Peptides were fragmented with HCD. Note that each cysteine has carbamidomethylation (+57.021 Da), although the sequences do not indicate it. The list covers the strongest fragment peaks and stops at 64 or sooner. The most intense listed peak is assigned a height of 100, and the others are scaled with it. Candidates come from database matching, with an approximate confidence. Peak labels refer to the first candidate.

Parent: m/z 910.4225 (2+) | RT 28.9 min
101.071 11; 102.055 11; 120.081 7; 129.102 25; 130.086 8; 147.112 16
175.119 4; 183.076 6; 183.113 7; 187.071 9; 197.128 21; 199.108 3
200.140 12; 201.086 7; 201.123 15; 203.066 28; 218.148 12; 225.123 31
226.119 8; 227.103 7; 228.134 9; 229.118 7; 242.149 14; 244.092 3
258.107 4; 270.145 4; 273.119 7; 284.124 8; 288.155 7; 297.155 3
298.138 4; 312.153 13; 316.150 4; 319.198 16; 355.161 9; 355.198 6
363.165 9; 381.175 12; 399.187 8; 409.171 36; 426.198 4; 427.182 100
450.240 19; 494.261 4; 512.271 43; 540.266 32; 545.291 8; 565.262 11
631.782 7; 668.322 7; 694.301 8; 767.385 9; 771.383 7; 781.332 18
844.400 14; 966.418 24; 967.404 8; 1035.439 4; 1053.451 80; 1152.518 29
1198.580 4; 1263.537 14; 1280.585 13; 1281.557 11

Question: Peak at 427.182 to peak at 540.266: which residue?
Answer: The gap comes to 113.084. The residue that fits is leucine or isoleucine (L/I), residue mass 113.084.

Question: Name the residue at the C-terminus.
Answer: Lysine (K).

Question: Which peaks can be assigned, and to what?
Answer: 147.11 [y1], 218.15 [y2], 319.20 [y3], 450.24 [y4], 565.26 [y5], 694.30 [y6], 781.33 [y7], 966.42 [y9], 1053.45 [y10], 1152.52 [y11], 1280.59 [y12], 225.12 [b2], 312.15 [b3], 427.18 [b4], 540.27 [b5], 668.32 [b6], 767.39 [b7], 129.10 [y1-H2O], 130.09 [y1-NH3], 200.14 [y2-H2O], 201.12 [y2-NH3], 1035.44 [y10-H2O], 1263.54 [y12-NH3], 631.78 [y12-H2O^2+], 409.17 [b4-H2O], 197.13 [a2], 399.19 [a4], 512.27 [a5], 203.07 [int SD], 228.13 [int QV], 229.12 [int DI], 242.15 [int IQ], 273.12 [int SGQ], 298.14 [int ISD-H2O], 316.15 [int ISD], 101.07 [Q immonium], 102.06 [E immonium]

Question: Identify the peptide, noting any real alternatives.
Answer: [Gln->pyro-Glu]-QISDIQVSGQSEDMTAK
Match confidence: 99%

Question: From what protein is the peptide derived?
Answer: Plectin (PLEC, Q15149), residues 282 to 298.

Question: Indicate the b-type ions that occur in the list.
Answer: b2, b3, b4, b5, b6 and b7.

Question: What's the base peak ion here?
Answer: m/z 427.182, ion b4, the first 4 residues (QISD), charge 1+.

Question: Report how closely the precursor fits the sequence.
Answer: The calculated m/z comes out at 910.4226, for an error of -0.1 ppm.